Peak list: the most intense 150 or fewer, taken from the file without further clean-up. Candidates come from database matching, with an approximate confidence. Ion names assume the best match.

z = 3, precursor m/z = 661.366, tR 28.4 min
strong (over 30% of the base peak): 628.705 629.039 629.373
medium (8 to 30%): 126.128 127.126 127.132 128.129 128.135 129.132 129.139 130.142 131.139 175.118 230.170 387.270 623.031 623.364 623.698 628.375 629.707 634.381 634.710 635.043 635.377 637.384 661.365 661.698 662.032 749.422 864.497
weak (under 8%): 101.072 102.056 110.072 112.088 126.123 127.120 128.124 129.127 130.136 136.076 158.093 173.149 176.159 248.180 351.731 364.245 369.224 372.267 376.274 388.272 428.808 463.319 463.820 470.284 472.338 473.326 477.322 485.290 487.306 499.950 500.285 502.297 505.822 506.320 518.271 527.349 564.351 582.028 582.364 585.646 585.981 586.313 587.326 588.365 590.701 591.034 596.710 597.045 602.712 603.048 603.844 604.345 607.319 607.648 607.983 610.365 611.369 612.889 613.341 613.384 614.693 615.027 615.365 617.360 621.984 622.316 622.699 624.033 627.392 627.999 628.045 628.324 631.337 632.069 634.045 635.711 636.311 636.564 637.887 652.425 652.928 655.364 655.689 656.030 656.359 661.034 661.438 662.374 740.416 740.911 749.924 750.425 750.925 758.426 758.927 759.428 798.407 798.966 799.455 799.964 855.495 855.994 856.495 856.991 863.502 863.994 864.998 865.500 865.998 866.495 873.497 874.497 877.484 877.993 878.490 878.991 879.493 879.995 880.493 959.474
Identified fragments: 101.07 imm. Q | 102.06 imm. E | 112.09 imm. R-NH3 | 126.12 tag reporter | 126.13 tag reporter | 127.12 tag reporter | 127.13 tag reporter | 127.13 tag reporter | 128.12 tag reporter | 128.13 tag reporter | 128.14 tag reporter | 129.13 tag reporter | 129.13 tag reporter | 129.14 tag reporter | 130.14 tag reporter | 130.14 tag reporter | 131.14 tag reporter | 158.09 y1-NH3 | 175.12 y1 | 230.17 cleaved tag | 372.27 b2(2+) | 387.27 y3 | 388.27 y3 iso1 | 428.81 b3(2+) | 463.32 b4-H3PO4(2+) | 463.82 b4-H3PO4(2+) iso1 | 502.30 y4 | 527.35 b5-H3PO4(2+) | 627.39 b7-H3PO4(2+) | 628.71 precursor-H3PO4(3+) | 629.04 precursor-H3PO4(3+) iso1 | 629.37 precursor-H3PO4(3+) iso2 | 629.71 precursor-H3PO4(3+) iso3 | 631.34 y5 | 655.36 precursor-H2O(3+) | 655.69 precursor-NH3(3+) | 661.37 precursor(3+) | 661.70 precursor(3+) iso1 | 662.03 precursor(3+) iso2 | 749.42 b9-H3PO4(2+) | 749.92 b9-H3PO4(2+) iso1 | 750.43 b9-H3PO4(2+) iso2 | 750.93 b9-H3PO4(2+) iso3 | 798.41 b9(2+) | 855.50 b11-H3PO4(2+) | 855.99 b11-H3PO4(2+) iso1 | 856.50 b11-H3PO4(2+) iso2 | 856.99 b11-H3PO4(2+) iso3 | 959.47 y8
Interpretation: (tmt)-K(tmt)RLS(ph)QAEEDVIR 0.99
Modified residues: a TMT 6/10/11-plex tag on the N-terminus, a TMT 6/10/11-plex tag on K1 and phosphorylation on S4; Chemical formula: C76[13C]8H147N22[15N]2O28P; Backbone bonds with an ion: 7 of 11; Precursor neutral mass: 1981.076 Da

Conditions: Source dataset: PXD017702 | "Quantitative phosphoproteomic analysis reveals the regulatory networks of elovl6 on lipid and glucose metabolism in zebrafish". The sample comes from Danio rerio. Sample details: material: liver; extract: IMAC phosphopeptide enrichment; tmt mix: wild type and elovl6 knockout livers. The protein sample was treated with trypsin for digestion. Fragment spectra were generated by HCD and measured on Q Exactive Plus.